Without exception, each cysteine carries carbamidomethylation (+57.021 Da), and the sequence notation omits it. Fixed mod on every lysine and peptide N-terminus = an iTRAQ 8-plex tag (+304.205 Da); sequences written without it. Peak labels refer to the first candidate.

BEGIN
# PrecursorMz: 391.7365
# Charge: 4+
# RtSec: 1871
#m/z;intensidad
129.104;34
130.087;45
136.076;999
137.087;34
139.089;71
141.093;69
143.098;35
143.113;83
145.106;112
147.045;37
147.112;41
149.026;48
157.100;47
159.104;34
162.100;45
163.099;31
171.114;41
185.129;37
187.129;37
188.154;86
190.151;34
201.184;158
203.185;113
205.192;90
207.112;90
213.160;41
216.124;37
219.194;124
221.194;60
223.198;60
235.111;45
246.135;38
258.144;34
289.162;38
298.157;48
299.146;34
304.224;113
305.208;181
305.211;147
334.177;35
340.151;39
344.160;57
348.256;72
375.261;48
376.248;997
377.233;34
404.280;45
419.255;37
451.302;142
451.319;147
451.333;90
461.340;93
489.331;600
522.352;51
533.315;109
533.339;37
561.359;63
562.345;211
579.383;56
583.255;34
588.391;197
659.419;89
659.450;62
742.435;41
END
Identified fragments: {"y1": 451.319, "y2": 579.383, "y3": 742.435, "b1": 376.248, "b2": 489.331, "b3": 588.391, "b4": 659.450, "y2-NH3": 562.345, "a1": 348.256, "a2": 461.340, "internal VA": 171.114, "internal LV": 213.160, "internal VAY": 334.177, "imm. Y": 136.076, "intact tag": 305.211}
Top hit: ALVAYYQK
Probability: 99%
Modifications: only the fixed ones | Mass error: -7.2 ppm | Intensity explained: 55% | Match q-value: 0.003

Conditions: This one is from Felis catus. Recorded for this sample: time: 7 days post-infection. Digested with trypsin. The peptides were measured on TripleTOF 5600.